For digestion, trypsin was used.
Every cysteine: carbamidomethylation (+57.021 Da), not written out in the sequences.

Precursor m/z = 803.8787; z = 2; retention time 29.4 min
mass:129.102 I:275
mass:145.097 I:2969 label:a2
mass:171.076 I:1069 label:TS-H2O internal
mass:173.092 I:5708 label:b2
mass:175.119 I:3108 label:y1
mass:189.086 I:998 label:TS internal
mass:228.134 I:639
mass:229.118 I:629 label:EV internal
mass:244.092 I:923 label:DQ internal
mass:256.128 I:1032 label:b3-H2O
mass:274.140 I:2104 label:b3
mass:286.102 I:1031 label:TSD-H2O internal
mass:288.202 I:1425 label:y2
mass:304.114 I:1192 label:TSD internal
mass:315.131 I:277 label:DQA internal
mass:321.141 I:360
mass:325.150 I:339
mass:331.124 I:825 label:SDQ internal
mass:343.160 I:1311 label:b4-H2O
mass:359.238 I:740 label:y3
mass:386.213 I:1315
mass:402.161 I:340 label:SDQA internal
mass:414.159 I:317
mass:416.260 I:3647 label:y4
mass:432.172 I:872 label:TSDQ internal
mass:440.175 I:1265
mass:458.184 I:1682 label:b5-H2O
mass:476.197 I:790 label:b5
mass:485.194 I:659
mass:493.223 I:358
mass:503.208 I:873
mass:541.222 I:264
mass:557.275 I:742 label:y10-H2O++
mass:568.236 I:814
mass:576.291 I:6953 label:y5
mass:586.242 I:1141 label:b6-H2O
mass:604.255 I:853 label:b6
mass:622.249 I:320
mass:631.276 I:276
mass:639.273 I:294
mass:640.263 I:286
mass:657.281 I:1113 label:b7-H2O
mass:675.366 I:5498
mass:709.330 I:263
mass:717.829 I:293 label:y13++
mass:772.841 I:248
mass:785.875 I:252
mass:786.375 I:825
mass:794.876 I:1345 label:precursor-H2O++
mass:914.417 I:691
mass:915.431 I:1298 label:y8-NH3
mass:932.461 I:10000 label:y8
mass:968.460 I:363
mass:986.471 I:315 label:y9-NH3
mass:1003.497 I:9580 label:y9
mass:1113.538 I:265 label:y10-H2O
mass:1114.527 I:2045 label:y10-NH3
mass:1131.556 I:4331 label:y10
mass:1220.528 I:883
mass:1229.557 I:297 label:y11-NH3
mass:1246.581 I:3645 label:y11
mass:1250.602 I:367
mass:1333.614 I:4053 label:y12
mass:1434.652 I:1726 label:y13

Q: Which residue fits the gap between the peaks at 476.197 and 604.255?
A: Peak-to-peak difference 128.058; matches glutamine (Q), residue mass 128.059.

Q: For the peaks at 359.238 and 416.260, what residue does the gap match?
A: Peak-to-peak difference 57.022; matches glycine (G), residue mass 57.021.

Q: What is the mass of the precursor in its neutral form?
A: 1605.743 Da, i.e. (m/z − 1.00728) × 2.

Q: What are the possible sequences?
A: TATSDQAQEVCGAIR, probability 99%

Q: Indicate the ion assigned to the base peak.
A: The peak at m/z 932.461 is the ion y8, which here means the last 8 residues (QEVCGAIR), charge 1+.

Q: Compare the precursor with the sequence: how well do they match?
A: By calculation the m/z is 803.8781, which means an error of +0.7 ppm.

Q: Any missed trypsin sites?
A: It has none.

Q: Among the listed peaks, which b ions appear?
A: b2, b3, b5 and b6.